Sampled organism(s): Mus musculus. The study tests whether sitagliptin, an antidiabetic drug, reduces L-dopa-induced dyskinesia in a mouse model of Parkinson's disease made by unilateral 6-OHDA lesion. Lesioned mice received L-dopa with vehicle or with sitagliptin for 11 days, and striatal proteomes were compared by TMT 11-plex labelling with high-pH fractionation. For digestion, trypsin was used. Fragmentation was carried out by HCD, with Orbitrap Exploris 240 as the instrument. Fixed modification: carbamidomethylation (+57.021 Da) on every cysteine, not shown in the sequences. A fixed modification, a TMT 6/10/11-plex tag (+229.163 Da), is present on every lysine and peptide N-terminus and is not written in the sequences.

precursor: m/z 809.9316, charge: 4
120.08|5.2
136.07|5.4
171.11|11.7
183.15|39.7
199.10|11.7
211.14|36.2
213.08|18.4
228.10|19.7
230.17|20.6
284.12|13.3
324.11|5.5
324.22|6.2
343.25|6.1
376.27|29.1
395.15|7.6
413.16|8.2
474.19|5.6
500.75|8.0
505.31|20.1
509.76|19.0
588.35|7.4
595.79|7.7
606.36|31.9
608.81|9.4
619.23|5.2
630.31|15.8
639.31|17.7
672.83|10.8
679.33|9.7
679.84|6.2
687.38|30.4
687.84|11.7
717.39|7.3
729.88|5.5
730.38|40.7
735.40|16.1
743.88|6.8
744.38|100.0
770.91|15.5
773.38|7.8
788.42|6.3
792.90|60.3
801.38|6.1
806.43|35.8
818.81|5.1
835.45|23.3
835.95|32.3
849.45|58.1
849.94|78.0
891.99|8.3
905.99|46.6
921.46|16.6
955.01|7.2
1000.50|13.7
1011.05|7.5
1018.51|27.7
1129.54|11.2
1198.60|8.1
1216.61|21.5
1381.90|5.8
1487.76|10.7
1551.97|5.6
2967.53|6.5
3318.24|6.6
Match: LTQDSRMESPIPILPLPTPDAETEK
Confidence: 0.99
Mods: only the fixed ones
Monoisotopic mass: 3235.7416 Da
Precursor error: -13.7 ppm
Precursor neutral mass: 3235.697 Da
Order not fixed by the main ion series: T2-D4, S5-E8, P15-L16, P17-T18
Peak labels:
- int(PT-CO), 171.11
- int(PI-CO), 183.15
- int(PT), 199.10
- int(PI), 211.14
- int(PD), 213.08
- tag ion, 230.17
- int(PDA), 284.12
- int(IPI), 324.22
- b1, 343.25
- y1, 376.27
- int(PDAE), 413.16
- y7-H2O^2, 500.75
- y2, 505.31
- y7^2, 509.76
- y3-H2O, 588.35
- b8^2, 595.79
- y3, 606.36
- y9^2, 608.81
- b9-H2O^2, 630.31
- b9^2, 639.31
- b4, 687.38
- b10^2, 687.84
- y4-H2O, 717.39
- y4, 735.40
- b11^2, 744.38
- y5-H2O, 788.42
- b12^2, 792.90
- y5, 806.43
- b13^2, 849.45
- b13^2+i, 849.94
- b14^2, 905.99
- y6, 921.46
- y7-H2O, 1000.50
- b16^2, 1011.05
- y7, 1018.51
- y9-H2O, 1198.60
- y9, 1216.61
- b11, 1487.76